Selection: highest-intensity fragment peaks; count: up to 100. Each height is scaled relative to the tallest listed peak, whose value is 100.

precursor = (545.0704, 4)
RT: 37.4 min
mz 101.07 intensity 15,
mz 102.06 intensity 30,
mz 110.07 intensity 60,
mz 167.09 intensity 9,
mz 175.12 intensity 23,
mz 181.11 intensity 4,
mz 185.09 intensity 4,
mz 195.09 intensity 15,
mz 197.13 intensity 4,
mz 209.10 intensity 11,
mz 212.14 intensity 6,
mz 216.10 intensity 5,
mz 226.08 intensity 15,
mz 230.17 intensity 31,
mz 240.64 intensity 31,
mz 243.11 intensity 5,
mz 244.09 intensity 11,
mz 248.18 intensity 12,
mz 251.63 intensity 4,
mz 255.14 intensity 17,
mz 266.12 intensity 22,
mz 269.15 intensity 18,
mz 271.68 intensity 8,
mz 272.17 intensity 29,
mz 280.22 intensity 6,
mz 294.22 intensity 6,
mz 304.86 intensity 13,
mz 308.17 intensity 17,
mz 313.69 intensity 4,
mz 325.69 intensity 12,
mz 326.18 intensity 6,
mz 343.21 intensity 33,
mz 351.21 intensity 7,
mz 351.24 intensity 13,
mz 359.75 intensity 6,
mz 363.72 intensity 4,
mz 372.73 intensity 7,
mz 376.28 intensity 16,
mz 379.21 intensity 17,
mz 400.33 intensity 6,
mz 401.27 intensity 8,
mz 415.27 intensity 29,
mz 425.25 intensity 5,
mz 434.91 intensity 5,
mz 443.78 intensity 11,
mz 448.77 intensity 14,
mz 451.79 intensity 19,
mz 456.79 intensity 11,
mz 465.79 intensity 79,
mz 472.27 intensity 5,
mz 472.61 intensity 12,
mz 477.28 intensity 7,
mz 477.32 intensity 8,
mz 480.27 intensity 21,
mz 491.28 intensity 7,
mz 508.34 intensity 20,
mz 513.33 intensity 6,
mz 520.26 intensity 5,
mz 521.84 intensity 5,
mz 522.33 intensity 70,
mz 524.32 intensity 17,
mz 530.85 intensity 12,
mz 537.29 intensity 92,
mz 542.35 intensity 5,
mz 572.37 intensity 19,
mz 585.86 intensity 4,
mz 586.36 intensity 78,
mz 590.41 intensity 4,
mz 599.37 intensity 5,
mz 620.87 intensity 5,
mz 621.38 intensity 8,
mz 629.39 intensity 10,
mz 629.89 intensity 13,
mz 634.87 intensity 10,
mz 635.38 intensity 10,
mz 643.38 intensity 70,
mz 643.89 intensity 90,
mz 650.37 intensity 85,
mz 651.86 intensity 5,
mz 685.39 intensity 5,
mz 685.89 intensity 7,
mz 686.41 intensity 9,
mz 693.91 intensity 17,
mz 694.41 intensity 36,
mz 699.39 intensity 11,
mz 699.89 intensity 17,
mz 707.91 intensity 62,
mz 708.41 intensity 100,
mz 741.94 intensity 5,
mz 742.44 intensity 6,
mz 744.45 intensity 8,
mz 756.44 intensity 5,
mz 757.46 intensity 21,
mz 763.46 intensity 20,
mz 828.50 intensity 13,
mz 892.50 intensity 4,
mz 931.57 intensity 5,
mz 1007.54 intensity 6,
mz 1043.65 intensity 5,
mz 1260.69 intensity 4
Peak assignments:
708.41	b(8) 2+ M+1
537.29	y(5)
643.89	b(7) 2+ M+1
650.37	y(6)
465.79	b(4) 2+
586.36	b(6) 2+
522.33	b(5) 2+
643.38	b(7) 2+
707.91	b(8) 2+
110.07	imm H
343.21	y(3)
230.17	tag ion
240.64	y(4) 2+
102.06	imm E
272.17	y(2)
415.27	b(3) 2+
175.12	y(1)
266.12	GHA internal
480.27	y(4)
763.46	y(7)
269.15	y(5) 2+
699.89	b(8)-NH3 2+ M+1
255.14	y(2)-NH3
308.17	LGH internal
379.21	LGHA internal
195.09	GH internal
101.07	imm Q
226.08	NE-H2O internal
351.24	b(2) 2+
325.69	y(6) 2+
209.10	HA internal
699.39	b(8)-NH3 2+
244.09	NE internal
456.79	b(4)-H2O 2+
635.38	b(7)-NH3 2+ M+1
634.87	b(7)-NH3 2+
167.09	GH-CO internal
513.33	b(5)-H2O 2+
294.22	b(1) 2+
326.18	y(3)-NH3
216.10	NE-CO internal
243.11	NQ internal
520.26	y(5)-NH3
1043.65	b(5)
892.50	y(8)
181.11	HA-CO internal
Best hit: (tmt)-K(tmt)NQTLQNEILGHAPR (confidence 99%)
Elemental formula: C89[13C]8H163N27[15N]2O27 | Precursor mass error: +2.0 ppm | Backbone bonds with an ion: 14 of 14 | Order not shown by the fragments: none

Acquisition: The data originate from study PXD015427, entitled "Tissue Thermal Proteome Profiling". The sample was sourced from Rattus norvegicus. Digest: trypsin. Measured on Q Exactive (HCD).